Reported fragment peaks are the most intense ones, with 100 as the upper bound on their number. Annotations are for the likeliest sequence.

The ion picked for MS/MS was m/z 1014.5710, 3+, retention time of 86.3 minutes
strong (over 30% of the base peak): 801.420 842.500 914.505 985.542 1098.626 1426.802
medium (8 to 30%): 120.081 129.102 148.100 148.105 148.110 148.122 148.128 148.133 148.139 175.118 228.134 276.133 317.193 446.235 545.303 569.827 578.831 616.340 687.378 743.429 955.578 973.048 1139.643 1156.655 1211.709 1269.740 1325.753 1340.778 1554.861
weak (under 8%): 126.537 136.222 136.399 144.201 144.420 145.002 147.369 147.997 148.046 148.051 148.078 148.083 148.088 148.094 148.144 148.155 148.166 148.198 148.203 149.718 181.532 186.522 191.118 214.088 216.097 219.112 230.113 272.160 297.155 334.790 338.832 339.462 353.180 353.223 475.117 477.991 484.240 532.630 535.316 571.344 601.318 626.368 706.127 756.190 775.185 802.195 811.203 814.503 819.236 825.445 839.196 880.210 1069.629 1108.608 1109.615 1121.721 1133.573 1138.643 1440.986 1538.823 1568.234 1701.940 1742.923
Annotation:
- immonium F, 120.081
- y1, 175.118
- int AF-CO, 191.118
- int TN, 216.097
- int AF, 219.112
- int IN, 228.134
- int QT, 230.113
- int TAV, 272.160
- int FQ, 276.133
- y3, 317.193
- y4, 446.235
- b10++, 535.316
- y5, 545.303
- b11-H2O++, 569.827
- b5, 571.344
- b11++, 578.831
- y6, 616.340
- b12-H2O++, 626.368
- y7, 687.378
- b7, 743.429
- y8, 801.420
- a8, 814.503
- b8, 842.500
- y9, 914.505
- b9, 955.578
- y10, 985.542
- b10, 1069.629
- y11, 1098.626
- b11-H2O, 1138.643
- b11-H2O isotope, 1139.643
- b11, 1156.655
- y12, 1211.709
- b12, 1269.740
- y13, 1325.753
- b13, 1340.778
- y14, 1426.802
- y15, 1554.861
- y16, 1701.940
Sequences that fit:
#1 KISEITAVINSIAFQTNILALNAAVEAAR - 0.99
Modified residues: none; Calculated monoisotopic mass: 3040.6921 Da; Intensity explained: 64%; Cleavages seen: 22 of 28; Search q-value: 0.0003; Precursor neutral mass: 3040.691 Da; Order taken from the database: K1-I5, T6-A7

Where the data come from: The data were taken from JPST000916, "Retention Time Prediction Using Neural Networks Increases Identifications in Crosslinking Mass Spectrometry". Sample origin: Escherichia coli. The enzyme used for digestion was trypsin. The measurements were made on Q Exactive.